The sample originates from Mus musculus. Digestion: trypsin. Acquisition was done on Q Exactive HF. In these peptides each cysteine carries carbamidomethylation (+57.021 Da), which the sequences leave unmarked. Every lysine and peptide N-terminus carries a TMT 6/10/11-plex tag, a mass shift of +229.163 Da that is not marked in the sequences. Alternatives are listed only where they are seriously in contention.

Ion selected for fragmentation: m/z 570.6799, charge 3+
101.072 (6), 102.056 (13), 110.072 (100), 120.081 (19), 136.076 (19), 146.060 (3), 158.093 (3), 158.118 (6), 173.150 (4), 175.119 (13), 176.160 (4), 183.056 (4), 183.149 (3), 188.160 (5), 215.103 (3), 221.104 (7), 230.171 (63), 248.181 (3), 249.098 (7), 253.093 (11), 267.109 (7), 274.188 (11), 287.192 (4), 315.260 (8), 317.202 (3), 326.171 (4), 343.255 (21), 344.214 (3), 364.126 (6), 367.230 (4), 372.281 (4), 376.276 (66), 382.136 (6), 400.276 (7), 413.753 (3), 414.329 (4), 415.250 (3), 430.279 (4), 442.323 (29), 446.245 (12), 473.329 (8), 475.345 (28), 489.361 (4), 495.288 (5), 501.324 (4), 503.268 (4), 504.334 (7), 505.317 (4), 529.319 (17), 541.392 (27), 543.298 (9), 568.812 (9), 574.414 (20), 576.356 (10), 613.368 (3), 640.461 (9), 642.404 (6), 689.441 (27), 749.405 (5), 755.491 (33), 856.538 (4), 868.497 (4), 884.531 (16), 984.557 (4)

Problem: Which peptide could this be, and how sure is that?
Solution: LVVVDEHDVVK 99%

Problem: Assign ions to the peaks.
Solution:
- 102.056: immonium E
- 110.072: immonium H
- 215.103: int(VD)
- 230.171: cleaved tag
- 249.098: int(EH-H2O)
- 253.093: int(HD)
- 267.109: int(EH)
- 315.260: a1
- 343.255: b1
- 364.126: int(DEH-H2O)
- 376.276: y1
- 382.136: int(DEH)
- 413.753: y5^2
- 414.329: a2
- 442.323: b2
- 475.345: y2
- 541.392: b3
- 568.812: b8^2
- 574.414: y3
- 640.461: b4
- 689.441: y4
- 755.491: b5
- 856.538: a6
- 884.531: b6
Probable second peptide in the scan: GIEIPEVR (2+), giving y1 175.119, y2 274.188, b2 400.276, b3 529.319, y5 613.368, b4 642.404, b6 868.497